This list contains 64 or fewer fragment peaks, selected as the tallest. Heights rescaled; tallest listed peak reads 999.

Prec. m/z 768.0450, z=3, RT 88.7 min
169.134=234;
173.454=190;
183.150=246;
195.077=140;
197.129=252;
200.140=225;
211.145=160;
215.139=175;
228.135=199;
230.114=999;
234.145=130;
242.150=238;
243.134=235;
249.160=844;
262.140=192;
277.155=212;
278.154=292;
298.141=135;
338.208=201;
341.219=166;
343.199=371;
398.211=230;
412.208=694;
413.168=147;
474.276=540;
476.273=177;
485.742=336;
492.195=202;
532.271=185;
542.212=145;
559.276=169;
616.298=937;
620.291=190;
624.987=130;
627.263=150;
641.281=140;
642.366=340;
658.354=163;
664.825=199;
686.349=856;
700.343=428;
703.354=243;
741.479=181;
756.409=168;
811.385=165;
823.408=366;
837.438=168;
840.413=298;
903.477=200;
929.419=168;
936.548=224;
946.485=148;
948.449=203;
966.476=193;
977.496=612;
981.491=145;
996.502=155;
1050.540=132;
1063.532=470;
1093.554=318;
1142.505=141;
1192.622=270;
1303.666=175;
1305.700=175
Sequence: YLSDLTDKM(ox)ELPIFKDDDK (prob. 0.90)
PTMs: oxidation on M9 | Theoretical neutral mass: 2301.1086 Da | Error: +2.0 ppm | From protein: DegT/DnrJ/EryC1/StrS aminotransferase family protein (HMPREF0397_1958, D5RFH3) | Organism: Fusobacterium nucleatum | Precursor neutral mass: 2301.113 Da
Fragment annotation: 262.140 = y2, 492.195 = y4, 620.291 = y5, 977.496 = y8, 277.155 = b2, 249.160 = a2
Another precursor seems to contribute: AGIVC(cam)EGANGPITPEADEVLYK [z=3] - 242.150 = b3, 341.219 = b4, 837.438 = y7, 929.419 = b10, 966.476 = y8, 1063.532 = y9

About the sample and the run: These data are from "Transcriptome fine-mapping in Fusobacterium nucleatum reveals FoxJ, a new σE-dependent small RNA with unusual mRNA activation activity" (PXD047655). Origin (species): Fusobacterium nucleatum subsp. nucleatum ATCC 23726. Digestion enzyme: trypsin. Precursors were fragmented using HCD; instrument: Orbitrap Fusion.